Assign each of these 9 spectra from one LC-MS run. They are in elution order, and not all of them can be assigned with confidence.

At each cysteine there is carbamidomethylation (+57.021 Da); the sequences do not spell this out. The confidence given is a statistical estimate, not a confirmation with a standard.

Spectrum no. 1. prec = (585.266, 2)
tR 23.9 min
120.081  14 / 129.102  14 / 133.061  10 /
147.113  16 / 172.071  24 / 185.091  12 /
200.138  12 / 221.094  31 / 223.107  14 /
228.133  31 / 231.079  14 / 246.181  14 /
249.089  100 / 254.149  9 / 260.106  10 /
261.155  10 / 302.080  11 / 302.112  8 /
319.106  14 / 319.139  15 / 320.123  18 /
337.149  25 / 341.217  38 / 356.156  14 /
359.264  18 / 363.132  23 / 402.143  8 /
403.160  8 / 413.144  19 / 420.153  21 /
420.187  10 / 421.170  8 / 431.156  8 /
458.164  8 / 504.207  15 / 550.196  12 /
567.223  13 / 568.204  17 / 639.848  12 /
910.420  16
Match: VCSAYDNVNK (possible)
Peak identities:
120.081  14 [?] / 129.102  14 [y1-H2O] / 133.061  10 [?] /
147.113  16 [y1] / 172.071  24 [?] / 185.091  12 [?] /
200.138  12 [?] / 221.094  31 [?] / 223.107  14 [?] /
228.133  31 [?] / 231.079  14 [?] / 246.181  14 [?] /
249.089  100 [?] / 254.149  9 [?] / 260.106  10 [b2] /
261.155  10 [y2] / 302.080  11 [?] / 302.112  8 [?] /
319.106  14 [?] / 319.139  15 [a3] / 320.123  18 [?] /
337.149  25 [?] / 341.217  38 [?] / 356.156  14 [?] /
359.264  18 [?] / 363.132  23 [?] / 402.143  8 [?] /
403.160  8 [?] / 413.144  19 [?] / 420.153  21 [?] /
420.187  10 [?] / 421.170  8 [?] / 431.156  8 [?] /
458.164  8 [?] / 504.207  15 [?] / 550.196  12 [?] /
567.223  13 [?] / 568.204  17 [?] / 639.848  12 [?] /
910.420  16 [y8]

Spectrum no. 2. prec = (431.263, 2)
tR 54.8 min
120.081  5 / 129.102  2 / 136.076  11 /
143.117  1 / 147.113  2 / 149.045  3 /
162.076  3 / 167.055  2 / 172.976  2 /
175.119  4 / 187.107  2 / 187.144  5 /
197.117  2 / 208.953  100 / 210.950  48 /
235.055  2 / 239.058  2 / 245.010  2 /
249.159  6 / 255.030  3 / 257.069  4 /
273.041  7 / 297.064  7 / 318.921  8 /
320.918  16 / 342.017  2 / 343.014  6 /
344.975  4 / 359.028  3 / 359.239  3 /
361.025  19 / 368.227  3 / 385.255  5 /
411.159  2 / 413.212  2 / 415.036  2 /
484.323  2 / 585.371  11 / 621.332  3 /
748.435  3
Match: LYTVPIR (probable)
Calculated mass: 860.5120 Da
Explained intensity: 14%
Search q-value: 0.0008
Protein's organism: Homo sapiens
Specificity: one end was not made by the enzyme
Peak identities:
120.081  5 [?] / 129.102  2 [?] / 136.076  11 [imm Y] /
143.117  1 [?] / 147.113  2 [?] / 149.045  3 [?] /
162.076  3 [?] / 167.055  2 [?] / 172.976  2 [?] /
175.119  4 [y1] / 187.107  2 [?] / 187.144  5 [?] /
197.117  2 [?] / 208.953  100 [?] / 210.950  48 [?] /
235.055  2 [?] / 239.058  2 [?] / 245.010  2 [?] /
249.159  6 [a2] / 255.030  3 [?] / 257.069  4 [?] /
273.041  7 [?] / 297.064  7 [?] / 318.921  8 [?] /
320.918  16 [?] / 342.017  2 [?] / 343.014  6 [?] /
344.975  4 [?] / 359.028  3 [?] / 359.239  3 [?] /
361.025  19 [?] / 368.227  3 [y3-NH3] / 385.255  5 [y3] /
411.159  2 [?] / 413.212  2 [?] / 415.036  2 [?] /
484.323  2 [y4] / 585.371  11 [y5] / 621.332  3 [?] /
748.435  3 [y6]

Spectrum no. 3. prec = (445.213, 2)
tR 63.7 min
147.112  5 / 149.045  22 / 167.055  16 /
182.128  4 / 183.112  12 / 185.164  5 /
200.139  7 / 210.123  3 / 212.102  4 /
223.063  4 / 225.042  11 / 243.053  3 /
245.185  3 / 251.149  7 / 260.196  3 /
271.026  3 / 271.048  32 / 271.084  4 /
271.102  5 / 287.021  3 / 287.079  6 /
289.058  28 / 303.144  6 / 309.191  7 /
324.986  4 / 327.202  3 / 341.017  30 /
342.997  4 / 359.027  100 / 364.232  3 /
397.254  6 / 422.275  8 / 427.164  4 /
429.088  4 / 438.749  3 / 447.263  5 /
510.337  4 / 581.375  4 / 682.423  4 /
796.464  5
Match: unassigned

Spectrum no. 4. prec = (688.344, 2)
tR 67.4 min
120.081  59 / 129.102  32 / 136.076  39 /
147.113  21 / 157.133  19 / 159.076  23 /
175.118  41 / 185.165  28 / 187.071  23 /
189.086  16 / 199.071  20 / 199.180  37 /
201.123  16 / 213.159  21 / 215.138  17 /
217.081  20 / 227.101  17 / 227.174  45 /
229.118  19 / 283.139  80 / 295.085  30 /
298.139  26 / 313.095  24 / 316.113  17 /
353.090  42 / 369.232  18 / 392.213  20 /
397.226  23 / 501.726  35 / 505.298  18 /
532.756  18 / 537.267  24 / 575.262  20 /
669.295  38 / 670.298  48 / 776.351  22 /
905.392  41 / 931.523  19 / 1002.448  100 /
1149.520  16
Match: LLFPEEEATNGR (probable)
Calculated mass: 1374.6779 Da
Explained intensity: 35%
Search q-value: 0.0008
Protein's organism: Homo sapiens
Specificity: one end was not made by the enzyme
Peak identities:
120.081  59 [imm F] / 129.102  32 [?] / 136.076  39 [?] /
147.113  21 [?] / 157.133  19 [?] / 159.076  23 [?] /
175.118  41 [y1] / 185.165  28 [?] / 187.071  23 [?] /
189.086  16 [?] / 199.071  20 [?] / 199.180  37 [a2] /
201.123  16 [?] / 213.159  21 [?] / 215.138  17 [?] /
217.081  20 [?] / 227.101  17 [?] / 227.174  45 [b2] /
229.118  19 [?] / 283.139  80 [?] / 295.085  30 [?] /
298.139  26 [?] / 313.095  24 [?] / 316.113  17 [?] /
353.090  42 [?] / 369.232  18 [?] / 392.213  20 [?] /
397.226  23 [?] / 501.726  35 [y9^2] / 505.298  18 [?] /
532.756  18 [?] / 537.267  24 [?] / 575.262  20 [y10^2] /
669.295  38 [?] / 670.298  48 [?] / 776.351  22 [y7] /
905.392  41 [y8] / 931.523  19 [?] / 1002.448  100 [y9] /
1149.520  16 [y10]

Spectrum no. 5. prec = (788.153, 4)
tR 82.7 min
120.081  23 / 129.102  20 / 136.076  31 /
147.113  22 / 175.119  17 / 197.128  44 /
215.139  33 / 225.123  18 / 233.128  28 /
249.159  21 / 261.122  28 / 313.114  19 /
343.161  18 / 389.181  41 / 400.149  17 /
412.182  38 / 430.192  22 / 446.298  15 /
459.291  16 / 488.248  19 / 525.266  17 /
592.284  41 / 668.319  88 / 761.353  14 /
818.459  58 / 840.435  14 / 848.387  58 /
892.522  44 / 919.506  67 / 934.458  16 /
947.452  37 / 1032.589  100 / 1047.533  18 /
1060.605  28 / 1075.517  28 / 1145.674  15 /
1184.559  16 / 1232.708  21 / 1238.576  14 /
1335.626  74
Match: KPTPIQLNPAPDGSAVN[+0.9840]GTSSAETNLEALQK (possible); or KPTPIQLNPAPDGSAVNGTSSAETN[+0.9840]LEALQK (unlikely)
Too few site-determining ions to place the modification firmly.
Peak identities under the best match:
120.081  23 [?] / 129.102  20 [y1-H2O] / 136.076  31 [?] /
147.113  22 [y1] / 175.119  17 [?] / 197.128  44 [?] /
215.139  33 [?] / 225.123  18 [?] / 233.128  28 [?] /
249.159  21 [?] / 261.122  28 [?] / 313.114  19 [?] /
343.161  18 [?] / 389.181  41 [?] / 400.149  17 [?] /
412.182  38 [?] / 430.192  22 [?] / 446.298  15 [?] /
459.291  16 [y4] / 488.248  19 [?] / 525.266  17 [?] /
592.284  41 [?] / 668.319  88 [?] / 761.353  14 [?] /
818.459  58 [?] / 840.435  14 [?] / 848.387  58 [?] /
892.522  44 [b8] / 919.506  67 [?] / 934.458  16 [?] /
947.452  37 [?] / 1032.589  100 [?] / 1047.533  18 [?] /
1060.605  28 [b10] / 1075.517  28 [?] / 1145.674  15 [?] /
1184.559  16 [?] / 1232.708  21 [?] / 1238.576  14 [?] /
1335.626  74 [?]

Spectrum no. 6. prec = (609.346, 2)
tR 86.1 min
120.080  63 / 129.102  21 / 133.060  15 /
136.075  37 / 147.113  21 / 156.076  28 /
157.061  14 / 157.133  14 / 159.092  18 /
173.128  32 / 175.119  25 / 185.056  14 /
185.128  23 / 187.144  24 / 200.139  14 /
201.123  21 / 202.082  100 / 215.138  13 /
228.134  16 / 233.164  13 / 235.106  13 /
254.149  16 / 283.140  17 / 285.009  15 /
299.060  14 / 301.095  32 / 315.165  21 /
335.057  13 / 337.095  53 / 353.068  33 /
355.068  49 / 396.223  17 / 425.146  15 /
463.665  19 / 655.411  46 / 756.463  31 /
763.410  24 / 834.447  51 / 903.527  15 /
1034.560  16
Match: SNLFTPGQLLK (confident)
Calculated mass: 1216.6816 Da
Explained intensity: 35%
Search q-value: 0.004
Protein's organism: Homo sapiens
Specificity: one end was not made by the enzyme
Peak identities:
120.080  63 [imm F] / 129.102  21 [y1-H2O] / 133.060  15 [?] /
136.075  37 [?] / 147.113  21 [y1] / 156.076  28 [?] /
157.061  14 [?] / 157.133  14 [?] / 159.092  18 [?] /
173.128  32 [?] / 175.119  25 [?] / 185.056  14 [b2-NH3] /
185.128  23 [?] / 187.144  24 [?] / 200.139  14 [?] /
201.123  21 [?] / 202.082  100 [b2] / 215.138  13 [?] /
228.134  16 [?] / 233.164  13 [?] / 235.106  13 [?] /
254.149  16 [?] / 283.140  17 [int. PGQ] / 285.009  15 [?] /
299.060  14 [?] / 301.095  32 [?] / 315.165  21 [b3] /
335.057  13 [?] / 337.095  53 [?] / 353.068  33 [?] /
355.068  49 [?] / 396.223  17 [int. PGQL] / 425.146  15 [?] /
463.665  19 [?] / 655.411  46 [y6] / 756.463  31 [y7] /
763.410  24 [?] / 834.447  51 [?] / 903.527  15 [y8] /
1034.560  16 [?]

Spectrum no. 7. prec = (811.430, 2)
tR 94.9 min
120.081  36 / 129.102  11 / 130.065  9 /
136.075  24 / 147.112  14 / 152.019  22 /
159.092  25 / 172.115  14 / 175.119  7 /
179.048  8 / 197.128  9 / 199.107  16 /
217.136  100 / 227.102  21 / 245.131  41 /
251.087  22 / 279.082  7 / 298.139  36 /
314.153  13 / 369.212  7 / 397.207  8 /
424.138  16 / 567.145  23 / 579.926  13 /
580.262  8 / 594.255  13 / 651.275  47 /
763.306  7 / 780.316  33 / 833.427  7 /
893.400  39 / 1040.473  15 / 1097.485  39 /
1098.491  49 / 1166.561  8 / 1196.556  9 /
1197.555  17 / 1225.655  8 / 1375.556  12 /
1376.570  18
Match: PEAVQFFNVTTLQK (possible)
Peak identities:
120.081  36 [imm F] / 129.102  11 [y1-H2O] / 130.065  9 [?] /
136.075  24 [?] / 147.112  14 [y1] / 152.019  22 [?] /
159.092  25 [?] / 172.115  14 [?] / 175.119  7 [?] /
179.048  8 [?] / 197.128  9 [?] / 199.107  16 [a2] /
217.136  100 [?] / 227.102  21 [b2] / 245.131  41 [?] /
251.087  22 [?] / 279.082  7 [?] / 298.139  36 [b3] /
314.153  13 [?] / 369.212  7 [a4] / 397.207  8 [b4] /
424.138  16 [?] / 567.145  23 [?] / 579.926  13 [?] /
580.262  8 [?] / 594.255  13 [?] / 651.275  47 [?] /
763.306  7 [?] / 780.316  33 [?] / 833.427  7 [?] /
893.400  39 [?] / 1040.473  15 [?] / 1097.485  39 [?] /
1098.491  49 [?] / 1166.561  8 [?] / 1196.556  9 [?] /
1197.555  17 [?] / 1225.655  8 [y10] / 1375.556  12 [?] /
1376.570  18 [?]

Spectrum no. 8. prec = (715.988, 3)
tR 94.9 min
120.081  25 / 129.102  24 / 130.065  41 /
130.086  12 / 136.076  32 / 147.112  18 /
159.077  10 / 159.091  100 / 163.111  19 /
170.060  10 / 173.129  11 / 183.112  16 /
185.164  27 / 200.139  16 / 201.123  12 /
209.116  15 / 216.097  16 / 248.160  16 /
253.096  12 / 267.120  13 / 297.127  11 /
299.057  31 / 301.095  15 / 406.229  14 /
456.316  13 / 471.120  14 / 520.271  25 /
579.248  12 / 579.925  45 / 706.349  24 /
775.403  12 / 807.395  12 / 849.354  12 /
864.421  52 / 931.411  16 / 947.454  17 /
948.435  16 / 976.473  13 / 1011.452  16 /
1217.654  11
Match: LGQGCFGEVWM[+15.9949]GTWNGTTK picked at isotope +1 (confident)
Calculated mass: 2143.9455 Da
Explained intensity: 46%
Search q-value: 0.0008
Protein's organism: Homo sapiens
Peak identities:
120.081  25 [imm F] / 129.102  24 [y1-H2O] / 130.065  41 [?] /
130.086  12 [y1-NH3] / 136.076  32 [?] / 147.112  18 [y1] /
159.077  10 [int. GT] / 159.091  100 [imm W] / 163.111  19 [?] /
170.060  10 [?] / 173.129  11 [?] / 183.112  16 [?] /
185.164  27 [?] / 200.139  16 [?] / 201.123  12 [?] /
209.116  15 [?] / 216.097  16 [?] / 248.160  16 [y2] /
253.096  12 [?] / 267.120  13 [?] / 297.127  11 [?] /
299.057  31 [?] / 301.095  15 [?] / 406.229  14 [y4] /
456.316  13 [?] / 471.120  14 [?] / 520.271  25 [y5] /
579.248  12 [?] / 579.925  45 [?] / 706.349  24 [y6] /
775.403  12 [?] / 807.395  12 [y7] / 849.354  12 [b8] /
864.421  52 [y8] / 931.411  16 [?] / 947.454  17 [y9-CH4SO] /
948.435  16 [?] / 976.473  13 [?] / 1011.452  16 [y9] /
1217.654  11 [?]

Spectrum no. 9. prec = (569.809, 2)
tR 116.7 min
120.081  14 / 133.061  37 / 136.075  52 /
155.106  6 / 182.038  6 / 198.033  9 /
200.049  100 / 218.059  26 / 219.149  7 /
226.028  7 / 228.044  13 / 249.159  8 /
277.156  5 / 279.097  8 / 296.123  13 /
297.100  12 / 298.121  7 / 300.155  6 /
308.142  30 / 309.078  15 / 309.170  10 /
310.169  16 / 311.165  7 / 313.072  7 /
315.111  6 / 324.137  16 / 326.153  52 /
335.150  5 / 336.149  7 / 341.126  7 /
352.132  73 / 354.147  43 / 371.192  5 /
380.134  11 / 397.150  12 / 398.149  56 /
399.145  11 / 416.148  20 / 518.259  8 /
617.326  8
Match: VFGELAILYN (likely)
Peak identities:
120.081  14 [imm F] / 133.061  37 [y1] / 136.075  52 [imm Y] /
155.106  6 [?] / 182.038  6 [?] / 198.033  9 [?] /
200.049  100 [?] / 218.059  26 [?] / 219.149  7 [a2] /
226.028  7 [?] / 228.044  13 [?] / 249.159  8 [?] /
277.156  5 [?] / 279.097  8 [y2-NH3] / 296.123  13 [y2] /
297.100  12 [?] / 298.121  7 [?] / 300.155  6 [?] /
308.142  30 [?] / 309.078  15 [?] / 309.170  10 [?] /
310.169  16 [?] / 311.165  7 [?] / 313.072  7 [?] /
315.111  6 [?] / 324.137  16 [?] / 326.153  52 [?] /
335.150  5 [?] / 336.149  7 [?] / 341.126  7 [?] /
352.132  73 [?] / 354.147  43 [?] / 371.192  5 [?] /
380.134  11 [?] / 397.150  12 [?] / 398.149  56 [?] /
399.145  11 [?] / 416.148  20 [?] / 518.259  8 [?] /
617.326  8 [b6]

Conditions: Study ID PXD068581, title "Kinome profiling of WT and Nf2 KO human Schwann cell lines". Material from Homo sapiens was analysed. Conditions of this sample: strain: hTERT ipn02.3 2lambda Schwann cell line; material: cultured Schwann cells; genotype: NF2 knockout; clone: NF2 knockout clone 3; medium: DMEM with 10% fetal bovine serum; extract: multiplexed kinase inhibitor bead (MIB) enrichment. Proteins were subjected to digestion with trypsin. MS instrument: Q Exactive HF | fragmentation: HCD.